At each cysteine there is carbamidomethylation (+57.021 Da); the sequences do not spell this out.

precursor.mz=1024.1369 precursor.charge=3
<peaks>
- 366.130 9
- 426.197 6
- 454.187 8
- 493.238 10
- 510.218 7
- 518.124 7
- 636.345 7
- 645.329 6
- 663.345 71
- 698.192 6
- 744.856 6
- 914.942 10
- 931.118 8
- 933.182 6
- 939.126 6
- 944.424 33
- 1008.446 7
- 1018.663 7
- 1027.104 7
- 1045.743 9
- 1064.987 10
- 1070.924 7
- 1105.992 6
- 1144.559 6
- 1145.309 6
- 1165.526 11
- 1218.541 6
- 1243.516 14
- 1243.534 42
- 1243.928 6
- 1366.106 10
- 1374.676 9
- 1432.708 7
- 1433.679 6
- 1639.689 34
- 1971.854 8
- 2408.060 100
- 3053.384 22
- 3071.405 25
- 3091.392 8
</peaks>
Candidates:
1. GLP[+15.9949]GPPGAPGPQGFQGPP[+15.9949]GEP[+15.9949]GEP[+15.9949]GGSGPM[+15.9949]GPR, long shot, 30%
Precursor neutral mass: 3069.389 Da
Peak labels:
m/z 493.238: P[+15.9949]GPPGA internal
m/z 510.218: PP[+15.9949]GEP[+15.9949] internal
m/z 645.329: b8-H2O
m/z 663.345: b8
m/z 944.424: y10
m/z 1243.534: y13
m/z 1374.676: b15
m/z 1639.689: y17
m/z 1971.854: y20
m/z 2408.060: y25

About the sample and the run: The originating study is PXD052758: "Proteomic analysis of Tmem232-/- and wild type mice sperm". Organism of origin: Mus musculus. Sample details: material: sperm from caudal epididymis; time: 8 weeks old; multiplexed genotypes: Tmem232 knockout and wild type. Digestion: trypsin. The spectra were recorded on timsTOF Pro. The software merged each recognised isotope cluster into one peak at charge 1.